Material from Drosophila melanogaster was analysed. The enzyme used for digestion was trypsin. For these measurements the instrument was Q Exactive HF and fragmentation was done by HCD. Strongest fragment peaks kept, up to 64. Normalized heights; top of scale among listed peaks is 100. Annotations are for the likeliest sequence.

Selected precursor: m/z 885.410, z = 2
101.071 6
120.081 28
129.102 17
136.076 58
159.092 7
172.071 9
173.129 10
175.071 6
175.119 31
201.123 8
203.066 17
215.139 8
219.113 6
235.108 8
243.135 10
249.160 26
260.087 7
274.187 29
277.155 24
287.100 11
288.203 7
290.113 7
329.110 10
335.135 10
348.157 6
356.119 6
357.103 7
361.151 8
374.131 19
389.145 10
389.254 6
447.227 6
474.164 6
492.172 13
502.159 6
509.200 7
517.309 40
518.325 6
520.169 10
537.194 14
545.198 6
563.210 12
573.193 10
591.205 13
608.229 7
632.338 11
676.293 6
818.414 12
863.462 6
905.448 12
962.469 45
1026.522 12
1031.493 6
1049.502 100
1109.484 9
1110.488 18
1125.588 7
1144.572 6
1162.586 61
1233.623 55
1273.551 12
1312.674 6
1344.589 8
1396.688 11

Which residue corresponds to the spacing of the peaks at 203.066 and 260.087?
The observed gap, 57.021, agrees with the residue mass of glycine (G), 57.021.

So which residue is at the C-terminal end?
That is arginine (R).

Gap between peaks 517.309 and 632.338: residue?
Gap of 115.029 observed, consistent with residue mass 115.027 for aspartate (D).

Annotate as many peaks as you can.
* 175.119 = y1+
* 288.203 = y2+
* 389.254 = y3+
* 517.309 = y4+
* 632.338 = y5+
* 818.414 = y6+
* 905.448 = y7+
* 962.469 = y8+
* 1049.502 = y9+
* 1162.586 = y10+
* 1233.623 = y11+
* 1396.688 = y12+
* 203.066 = b2+
* 260.087 = b3+
* 374.131 = b4+
* 537.194 = b5+
* 608.229 = b6+
* 1031.493 = y9-H2O+
* 1144.572 = y10-H2O+
* 356.119 = b4-H2O+
* 357.103 = b4-NH3+
* 520.169 = b5-NH3+
* 591.205 = b6-NH3+
* 175.071 = a2+
* 509.200 = a5+
* 172.071 = GN internal
* 173.129 = LS-CO internal
* 201.123 = LS internal
* 215.139 = TL internal
* 235.108 = YA internal
* 287.100 = DGN internal
* 335.135 = GNY internal
* 389.145 = SWD internal
* 101.071 = Q immonium
* 136.076 = Y immonium
* 159.092 = W immonium

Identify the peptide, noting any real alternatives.
SDGNYALSGSWDQTLR
Match probability: 0.99

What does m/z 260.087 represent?
m/z 260.087 is assigned as b3+, that is, the first 3 residues (SDG), charge 1+.